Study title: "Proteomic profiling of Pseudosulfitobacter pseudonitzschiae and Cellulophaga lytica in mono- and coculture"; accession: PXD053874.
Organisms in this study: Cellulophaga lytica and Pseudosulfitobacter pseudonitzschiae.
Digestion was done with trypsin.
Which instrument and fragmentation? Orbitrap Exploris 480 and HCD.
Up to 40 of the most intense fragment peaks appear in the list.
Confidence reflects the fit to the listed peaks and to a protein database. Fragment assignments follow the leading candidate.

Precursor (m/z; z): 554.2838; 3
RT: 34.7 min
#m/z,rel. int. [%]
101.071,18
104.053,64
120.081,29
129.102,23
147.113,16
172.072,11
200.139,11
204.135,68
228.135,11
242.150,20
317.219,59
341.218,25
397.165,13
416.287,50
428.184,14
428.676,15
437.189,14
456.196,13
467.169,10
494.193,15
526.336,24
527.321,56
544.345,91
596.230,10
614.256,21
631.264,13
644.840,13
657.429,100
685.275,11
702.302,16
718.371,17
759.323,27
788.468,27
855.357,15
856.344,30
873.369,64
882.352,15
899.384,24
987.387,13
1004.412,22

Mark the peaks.
101.071  a1
104.053  imm M
120.081  imm F
129.102  y1-H2O
147.113  y1
172.072  internal-GN
200.139  internal-QV-CO
204.135  y2
228.135  internal-QV
242.150  internal-LQ
317.219  y3
341.218  internal-LQV
397.165  b3
416.287  y4
428.184  b8-H2O²⁺
428.676  b8-NH3²⁺
437.189  b8²⁺
467.169  b4-NH3
494.193  b9-NH3²⁺
527.321  y5-NH3
544.345  y5
631.264  b5
657.429  y6
685.275  b6-NH3
702.302  b6
759.323  b7
788.468  y7
855.357  b8-H2O
856.344  b8-NH3
873.369  b8
987.387  b9-NH3
1004.412  b9

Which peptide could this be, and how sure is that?
1. QMHSFAGNMLQVLGK, 99%